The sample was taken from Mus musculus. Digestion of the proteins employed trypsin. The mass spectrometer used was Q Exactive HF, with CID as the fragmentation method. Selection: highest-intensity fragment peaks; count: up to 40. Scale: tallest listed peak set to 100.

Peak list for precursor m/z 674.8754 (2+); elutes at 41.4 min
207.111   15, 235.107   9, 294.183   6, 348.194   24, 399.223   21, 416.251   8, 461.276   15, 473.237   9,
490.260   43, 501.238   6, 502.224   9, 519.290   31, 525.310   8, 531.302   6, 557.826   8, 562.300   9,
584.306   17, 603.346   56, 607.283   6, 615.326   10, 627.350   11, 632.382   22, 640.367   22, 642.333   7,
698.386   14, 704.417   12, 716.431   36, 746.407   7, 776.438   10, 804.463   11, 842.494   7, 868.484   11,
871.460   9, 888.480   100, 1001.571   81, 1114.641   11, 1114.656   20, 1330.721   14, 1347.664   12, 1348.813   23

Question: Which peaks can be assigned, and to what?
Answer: a2 at 207.111 | b2 at 235.107 | b3 at 348.194 | internal-LLD[Carbamidomethyl] at 399.223 | b4 at 461.276 | y5-NH3 at 473.237 | y5 at 490.260 | y10^2 at 557.826 | y6 at 603.346 | y7 at 716.431 | b6 at 746.407 | y8-NH3 at 871.460 | y8 at 888.480 | y9 at 1001.571 | y10 at 1114.641

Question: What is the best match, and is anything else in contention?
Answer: SFLLD[Carbamidomethyl]LLNATGK (prob. 0.90)

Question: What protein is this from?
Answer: Putative ATP-dependent RNA helicase Pl10 (D1Pas1, P16381), residues 428 to 439; the same sequence is also encoded elsewhere (other genes: 2).

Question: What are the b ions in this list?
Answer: b2, b3, b4 and b6.

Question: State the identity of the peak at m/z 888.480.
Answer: The m/z 888.480 peak is y8, meaning the last 8 residues (DLLNATGK), charge 1+.

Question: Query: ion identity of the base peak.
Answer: At m/z 888.480 the ion is y8, which denotes the last 8 residues (DLLNATGK), charge 1+.